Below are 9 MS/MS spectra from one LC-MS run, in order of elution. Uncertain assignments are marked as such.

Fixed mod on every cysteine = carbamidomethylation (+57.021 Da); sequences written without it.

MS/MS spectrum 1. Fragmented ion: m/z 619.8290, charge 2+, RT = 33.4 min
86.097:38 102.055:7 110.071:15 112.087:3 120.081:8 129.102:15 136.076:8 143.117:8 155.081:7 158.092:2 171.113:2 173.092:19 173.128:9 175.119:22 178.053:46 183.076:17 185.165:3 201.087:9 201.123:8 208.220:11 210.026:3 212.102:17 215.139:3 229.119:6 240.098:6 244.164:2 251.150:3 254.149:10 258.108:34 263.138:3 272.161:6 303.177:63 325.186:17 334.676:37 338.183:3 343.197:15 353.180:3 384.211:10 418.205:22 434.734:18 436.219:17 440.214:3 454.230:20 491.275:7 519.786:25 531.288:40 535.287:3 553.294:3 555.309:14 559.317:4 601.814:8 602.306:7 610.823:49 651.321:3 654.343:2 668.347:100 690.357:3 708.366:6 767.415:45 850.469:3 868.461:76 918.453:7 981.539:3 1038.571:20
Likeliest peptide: EAGLTVHLDGAR (prob. 0.99)
Calculated monoisotopic mass: 1237.6415 Da
Precursor mass error: +1.6 ppm
Precursor neutral mass: 1237.643 Da
Ion assignments:
mz,ion
175.119,y1
303.177,y3
418.205,y4
531.288,y5
668.347,y6
334.676,y6^2+
767.415,y7
384.211,y7^2+
868.461,y8
434.734,y8^2+
981.539,y9
491.275,y9^2+
1038.571,y10
519.786,y10^2+
555.309,y11^2+
201.087,b2
258.108,b3
708.366,b7
158.092,y1-NH3
651.321,y6-NH3
183.076,b2-H2O
240.098,b3-H2O
353.180,b4-H2O
454.230,b5-H2O
553.294,b6-H2O
690.357,b7-H2O
102.055,a1
173.092,a2
610.823,precursor-H2O^2+
143.117,int GL-CO
171.113,int GL
173.128,int TV-CO
201.123,int TV
215.139,int LT
229.119,int LD
251.150,int HL
254.149,int GLT-H2O
272.161,int GLT
338.183,int TVH
343.197,int AGLT
86.097,immonium L/I
110.071,immonium H
112.087,immonium R-NH3

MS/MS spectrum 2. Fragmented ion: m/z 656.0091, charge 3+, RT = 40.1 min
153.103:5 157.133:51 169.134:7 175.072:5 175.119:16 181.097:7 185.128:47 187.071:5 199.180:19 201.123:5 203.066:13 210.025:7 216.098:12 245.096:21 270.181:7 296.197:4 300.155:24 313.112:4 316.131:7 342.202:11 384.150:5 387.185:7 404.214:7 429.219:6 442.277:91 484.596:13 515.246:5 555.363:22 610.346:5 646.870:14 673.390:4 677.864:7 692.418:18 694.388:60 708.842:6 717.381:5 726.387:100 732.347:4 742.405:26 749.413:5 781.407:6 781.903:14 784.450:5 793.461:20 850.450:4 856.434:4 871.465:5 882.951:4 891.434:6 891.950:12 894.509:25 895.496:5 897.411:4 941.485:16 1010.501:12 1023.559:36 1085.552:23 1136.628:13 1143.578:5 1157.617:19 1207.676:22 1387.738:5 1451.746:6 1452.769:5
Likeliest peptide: LADSQPM[+15.9949]ALETTHLPLGR (prob. 0.99)
Calculated monoisotopic mass: 1964.9990 Da
Precursor mass error: +3.3 ppm
Precursor neutral mass: 1965.005 Da
Ion assignments:
mz,ion
175.119,y1
442.277,y4
555.363,y5
692.418,y6
793.461,y7
894.509,y8
1023.559,y9
1136.628,y10
1207.676,y11
677.864,y12^2+
1451.746,y13
726.387,y13^2+
891.434,y16^2+
185.128,b2
300.155,b3
387.185,b4
515.246,b5
694.388,y13-CH4SO^2+
717.381,y13-H2O^2+
781.407,y14-H2O^2+
781.903,y14-NH3^2+
157.133,a2
175.072,int DS-CO
187.071,int AD
203.066,int DS
216.098,int SQ
245.096,int PM[+15.9949]
316.131,int PM[+15.9949]A

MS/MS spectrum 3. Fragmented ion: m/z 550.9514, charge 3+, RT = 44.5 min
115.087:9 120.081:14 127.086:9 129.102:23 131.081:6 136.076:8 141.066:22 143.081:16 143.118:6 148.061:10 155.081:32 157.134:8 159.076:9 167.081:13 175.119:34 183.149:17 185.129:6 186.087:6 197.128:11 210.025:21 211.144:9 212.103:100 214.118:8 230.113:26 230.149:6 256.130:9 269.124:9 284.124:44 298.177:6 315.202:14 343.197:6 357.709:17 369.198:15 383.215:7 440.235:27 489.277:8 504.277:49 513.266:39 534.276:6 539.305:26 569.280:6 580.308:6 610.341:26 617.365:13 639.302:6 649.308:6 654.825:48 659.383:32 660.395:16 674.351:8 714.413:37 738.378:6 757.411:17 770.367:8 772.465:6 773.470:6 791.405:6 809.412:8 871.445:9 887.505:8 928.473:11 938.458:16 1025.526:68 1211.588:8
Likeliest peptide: GTALPGEPGNFAVAGHR (prob. 0.99)
Calculated monoisotopic mass: 1649.8274 Da
Precursor mass error: +3.0 ppm
Precursor neutral mass: 1649.832 Da
Ion assignments:
mz,ion
175.119,y1
369.198,y3
440.235,y4
539.305,y5
610.341,y6
757.411,y7
871.445,y8
928.473,y9
1025.526,y10
513.266,y10^2+
654.825,y13^2+
159.076,b2
230.113,b3
343.197,b4
569.280,y11-NH3^2+
738.378,y15-NH3^2+
141.066,b2-H2O
212.103,b3-H2O
131.081,a2
315.202,a4
127.086,int PG-CO
155.081,int PG
157.134,int AL-CO
183.149,int LP-CO
185.129,int AL
211.144,int LP
269.124,int PGN
284.124,int PGE
120.081,immonium F
Probable co-eluting peptide: AAANLGINLSR/2 at m/z 550.31, with b2 143.081, b3 214.118, y4 489.277, y6 659.383, y7 772.465

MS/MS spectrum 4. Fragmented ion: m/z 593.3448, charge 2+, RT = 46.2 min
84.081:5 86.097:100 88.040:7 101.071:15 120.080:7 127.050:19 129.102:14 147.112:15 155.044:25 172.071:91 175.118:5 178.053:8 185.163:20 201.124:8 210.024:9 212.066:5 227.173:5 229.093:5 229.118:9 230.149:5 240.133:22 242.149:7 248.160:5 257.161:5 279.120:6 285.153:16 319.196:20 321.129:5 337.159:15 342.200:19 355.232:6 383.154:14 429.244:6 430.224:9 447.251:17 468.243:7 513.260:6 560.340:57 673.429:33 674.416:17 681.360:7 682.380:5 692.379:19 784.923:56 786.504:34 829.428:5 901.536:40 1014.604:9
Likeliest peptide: GNLDLILQATK (prob. 0.99)
Calculated monoisotopic mass: 1184.6765 Da
Precursor mass error: -1.2 ppm
Precursor neutral mass: 1184.675 Da
Ion assignments:
mz,ion
147.112,y1
248.160,y2
319.196,y3
447.251,y4
560.340,y5
673.429,y6
786.504,y7
901.536,y8
1014.604,y9
172.071,b2
285.153,b3
513.260,b5
129.102,y1-H2O
230.149,y2-H2O
429.244,y4-H2O
430.224,y4-NH3
155.044,b2-NH3
383.154,b4-NH3
257.161,a3
201.124,int LD-CO
227.173,int LI
229.118,int LD
242.149,int LQ
342.200,int LDL
355.232,int ILQ
84.081,immonium K-NH3
86.097,immonium L/I
88.040,immonium D
101.071,immonium Q

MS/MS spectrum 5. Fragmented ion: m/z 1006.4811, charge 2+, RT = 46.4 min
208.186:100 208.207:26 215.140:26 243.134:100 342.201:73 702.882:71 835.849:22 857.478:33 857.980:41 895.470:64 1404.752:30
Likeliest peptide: ELVVSSEEDEPVTM[+15.9949]YLR (prob. 0.60)
Precursor neutral mass: 2010.948 Da
Ion assignments:
mz,ion
895.470,y7
243.134,b2
342.201,b3
215.140,a2

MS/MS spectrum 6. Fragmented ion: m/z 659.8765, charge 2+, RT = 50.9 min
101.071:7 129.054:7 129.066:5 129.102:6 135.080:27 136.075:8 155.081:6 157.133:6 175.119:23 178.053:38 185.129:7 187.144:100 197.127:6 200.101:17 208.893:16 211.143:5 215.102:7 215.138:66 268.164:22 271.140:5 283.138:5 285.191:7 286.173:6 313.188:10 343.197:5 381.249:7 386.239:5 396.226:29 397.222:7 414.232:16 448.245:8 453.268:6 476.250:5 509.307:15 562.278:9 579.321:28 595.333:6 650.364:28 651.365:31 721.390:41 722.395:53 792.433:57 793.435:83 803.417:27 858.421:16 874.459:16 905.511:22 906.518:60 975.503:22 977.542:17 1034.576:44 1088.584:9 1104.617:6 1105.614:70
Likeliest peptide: TLAGALAAAGYALR (prob. 0.99)
Calculated monoisotopic mass: 1317.7405 Da
Precursor mass error: -1.5 ppm
Precursor neutral mass: 1317.738 Da
Ion assignments:
mz,ion
175.119,y1
579.321,y5
650.364,y6
721.390,y7
792.433,y8
905.511,y9
453.268,y9^2+
1104.617,y12
215.138,b2
286.173,b3
343.197,b4
414.232,b5
197.127,b2-H2O
268.164,b3-H2O
396.226,b5-H2O
509.307,b6-H2O
187.144,a2
386.239,a5
651.365,precursor-NH3^2+
101.071,int AG-CO
129.066,int AG
157.133,int LA-CO
185.129,int LA
200.101,int AGA
271.140,int AAAG
313.188,int LAGA
136.075,immonium Y

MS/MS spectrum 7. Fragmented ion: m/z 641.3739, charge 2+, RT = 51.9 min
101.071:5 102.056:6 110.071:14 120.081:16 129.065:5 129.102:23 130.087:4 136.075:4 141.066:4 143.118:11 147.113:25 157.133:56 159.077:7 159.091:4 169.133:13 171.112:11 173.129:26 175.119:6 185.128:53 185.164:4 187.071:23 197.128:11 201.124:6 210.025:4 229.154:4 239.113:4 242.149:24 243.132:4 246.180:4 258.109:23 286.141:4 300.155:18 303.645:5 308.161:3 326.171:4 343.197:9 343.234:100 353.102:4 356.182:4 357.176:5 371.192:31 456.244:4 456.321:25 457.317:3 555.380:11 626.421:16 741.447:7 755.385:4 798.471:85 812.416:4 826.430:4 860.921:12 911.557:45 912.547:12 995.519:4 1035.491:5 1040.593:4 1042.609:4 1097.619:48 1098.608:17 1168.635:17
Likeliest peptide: LAGELGDAVLPVK (prob. 0.99)
Calculated monoisotopic mass: 1280.7340 Da
Precursor mass error: -0.6 ppm
Precursor neutral mass: 1280.733 Da
Ion assignments:
mz,ion
147.113,y1
246.180,y2
343.234,y3
456.321,y4
555.380,y5
626.421,y6
741.447,y7
798.471,y8
911.557,y9
1040.593,y10
1097.619,y11
185.128,b2
242.149,b3
371.192,b4
826.430,b9
129.102,y1-H2O
130.087,y1-NH3
229.154,y2-NH3
157.133,a2
343.197,a4
101.071,int AG-CO
129.065,int AG
143.118,int LG-CO
159.077,int GE-CO
169.133,int PV-CO
171.112,int LG
187.071,int GE
197.128,int PV
243.132,int EL
258.109,int AGE
286.141,int LGD
300.155,int GEL
357.176,int GELG
102.056,immonium E

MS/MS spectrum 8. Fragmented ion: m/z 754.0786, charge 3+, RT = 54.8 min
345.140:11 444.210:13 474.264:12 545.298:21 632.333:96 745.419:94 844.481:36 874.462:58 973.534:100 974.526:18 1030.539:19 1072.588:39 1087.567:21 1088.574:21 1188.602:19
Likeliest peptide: KAFLDDLAVVTGGEVISAEIGR (prob. 0.90)
Calculated monoisotopic mass: 2259.2111 Da
Precursor mass error: +1.3 ppm
Precursor neutral mass: 2259.214 Da
Ion assignments:
mz,ion
474.264,y4
545.298,y5
632.333,y6
745.419,y7
844.481,y8
1030.539,y10
1087.567,y11
1188.602,y12
874.462,b8
973.534,b9
1072.588,b10
345.140,int TGGE
1088.574,y11 13C

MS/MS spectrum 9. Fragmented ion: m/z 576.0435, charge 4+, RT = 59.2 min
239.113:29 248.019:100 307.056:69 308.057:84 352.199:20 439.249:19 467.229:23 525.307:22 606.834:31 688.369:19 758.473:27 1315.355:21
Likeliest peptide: GVTHLDTSDYYGPHTVNALIK (prob. 0.60)
Precursor neutral mass: 2300.145 Da
Ion assignments:
mz,ion
758.473,y7
525.307,y10^2+
606.834,y11^2+
688.369,y12^2+
352.199,int THL

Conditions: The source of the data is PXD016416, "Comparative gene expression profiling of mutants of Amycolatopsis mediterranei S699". Biological source: Amycolatopsis mediterranei S699. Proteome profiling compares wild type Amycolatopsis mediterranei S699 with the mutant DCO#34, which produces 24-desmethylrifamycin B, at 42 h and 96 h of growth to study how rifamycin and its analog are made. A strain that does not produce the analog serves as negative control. Protein digestion was performed with trypsin. The measurements were made on Q Exactive.